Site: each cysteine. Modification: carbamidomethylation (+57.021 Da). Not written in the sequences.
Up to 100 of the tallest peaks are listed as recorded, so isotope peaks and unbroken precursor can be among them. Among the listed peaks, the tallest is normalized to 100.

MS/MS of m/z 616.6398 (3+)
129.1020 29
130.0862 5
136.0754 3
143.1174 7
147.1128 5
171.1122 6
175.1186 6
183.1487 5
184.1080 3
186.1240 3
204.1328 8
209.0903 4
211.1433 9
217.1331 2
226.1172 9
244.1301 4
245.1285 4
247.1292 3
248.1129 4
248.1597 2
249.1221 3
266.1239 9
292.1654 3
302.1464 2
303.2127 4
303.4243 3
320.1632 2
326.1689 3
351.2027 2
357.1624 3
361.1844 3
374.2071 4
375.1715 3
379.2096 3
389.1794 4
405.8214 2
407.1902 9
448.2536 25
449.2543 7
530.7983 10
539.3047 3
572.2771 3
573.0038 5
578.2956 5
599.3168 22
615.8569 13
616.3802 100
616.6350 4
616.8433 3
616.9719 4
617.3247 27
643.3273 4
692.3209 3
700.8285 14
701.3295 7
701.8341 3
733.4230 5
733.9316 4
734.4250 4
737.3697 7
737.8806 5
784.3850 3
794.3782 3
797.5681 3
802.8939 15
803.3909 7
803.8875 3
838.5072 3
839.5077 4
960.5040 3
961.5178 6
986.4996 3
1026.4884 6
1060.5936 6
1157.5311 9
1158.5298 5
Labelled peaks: 129.1020 -> y1-H2O, 130.0862 -> y1-NH3, 147.1128 -> y1, 186.1240 -> y2-H2O, 204.1328 -> y2, 226.1172 -> b2-H2O, 244.1301 -> b2, 326.1689 -> IDP internal, 351.2027 -> y3, 357.1624 -> b3-H2O, 375.1715 -> b3, 448.2536 -> y4, 449.2543 -> y4 isotope, 578.2956 -> y15^3+, 616.6350 -> prec^3+, 616.9719 -> prec^3+ isotope, 643.3273 -> b11^2+, 692.3209 -> b12-NH3^2+, 700.8285 -> b12^2+, 701.3295 -> b12^2+ isotope, 701.8341 -> b12^2+ 2nd isotope, 737.3697 -> y13^2+, 794.3782 -> y14-NH3^2+, 802.8939 -> y14^2+, 803.3909 -> y14^2+ isotope, 803.8875 -> y14^2+ 2nd isotope
Match: DKMNQLRDNGIDPFGK 90%
Error: -1.1 ppm
Cleavages seen: 8 of 15
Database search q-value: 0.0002
Protein match: Lysine--tRNA ligase (lysS, A0ABN3ZEX4)
Protein positions: 20-35
Species: Bacillus atrophaeus

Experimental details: The sample derives from Bacillus atrophaeus ATCC 9372. Sample details: strain: ATCC 9372; material: spores; extract: SDS-PAGE single band, trypsin digest. Enzymatic digestion was performed using trypsin. Instrument for these spectra: Q Exactive HF.